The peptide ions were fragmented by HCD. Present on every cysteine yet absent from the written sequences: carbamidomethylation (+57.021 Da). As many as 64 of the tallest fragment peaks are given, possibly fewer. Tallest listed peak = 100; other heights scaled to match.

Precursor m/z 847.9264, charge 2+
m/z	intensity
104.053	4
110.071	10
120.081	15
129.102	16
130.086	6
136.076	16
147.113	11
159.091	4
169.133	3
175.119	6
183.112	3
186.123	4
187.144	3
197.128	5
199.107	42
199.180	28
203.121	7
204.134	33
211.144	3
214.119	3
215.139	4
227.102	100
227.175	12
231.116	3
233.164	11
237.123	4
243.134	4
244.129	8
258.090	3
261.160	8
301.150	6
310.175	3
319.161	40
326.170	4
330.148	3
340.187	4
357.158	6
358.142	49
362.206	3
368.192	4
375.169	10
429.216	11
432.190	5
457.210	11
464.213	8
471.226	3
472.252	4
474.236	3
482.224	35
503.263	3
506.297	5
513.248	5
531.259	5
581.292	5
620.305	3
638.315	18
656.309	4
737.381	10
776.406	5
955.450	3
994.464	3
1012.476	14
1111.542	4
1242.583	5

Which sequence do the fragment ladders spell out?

Precursor (2+) at m/z 847.9264: neutral mass 1693.838 Da.

We read the y series from the C-terminus, starting from water plus a proton (19.018):
y1 147.113: +128.095 = K
y2 204.134: +57.021 = G
y3 319.161: +115.027 = maybe D
y4 482.224: +163.063 = Y
y5 581.292: +99.068 = V
y6 638.315: +57.023 = G
y7 737.381: +99.066 = V
y9 955.450: +218.069 = a gap that could be A + M(+15.99), or M + S
y10 1012.476: +57.026 = G
y11 1111.542: +99.066 = V
y12 1242.583: +131.041 = M
From: last y ion; to: whole peptide (MH+); difference: 452.26 = a gap (residues unknown)

So far the sequence reads <452.26>MVG<218.069>VGVY<115.027>GK, with masses in place of the unread parts.

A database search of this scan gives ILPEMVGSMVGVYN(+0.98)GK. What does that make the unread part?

ILPE weighs 452.263, for the gap of 452.26.
SM weighs 218.073, for the gap of 218.069.
N(+0.98) weighs 115.027, for the gap of 115.027.
Its calculated mass is 1693.842 Da, and the precursor gives 1693.838.

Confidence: very high
Peak identities: [(104.053, "imm(M)"), (129.102, "y1-H2O"), (130.086, "y1-NH3"), (136.076, "imm(Y)"), (147.113, "y1"), (186.123, "y2-H2O"), (199.180, "a2"), (204.134, "y2"), (227.175, "b2"), (244.129, "VGS internal"), (301.150, "y3-H2O"), (319.161, "y3"), (340.187, "LPE internal"), (358.142, "PEM internal"), (375.169, "MVGS internal"), (457.210, "PEMV internal"), (464.213, "y4-H2O"), (471.226, "LPEM internal"), (482.224, "y4"), (581.292, "y5"), (638.315, "y6"), (737.381, "y7"), (955.450, "y9"), (994.464, "y10-H2O"), (1012.476, "y10"), (1111.542, "y11"), (1242.583, "y12")]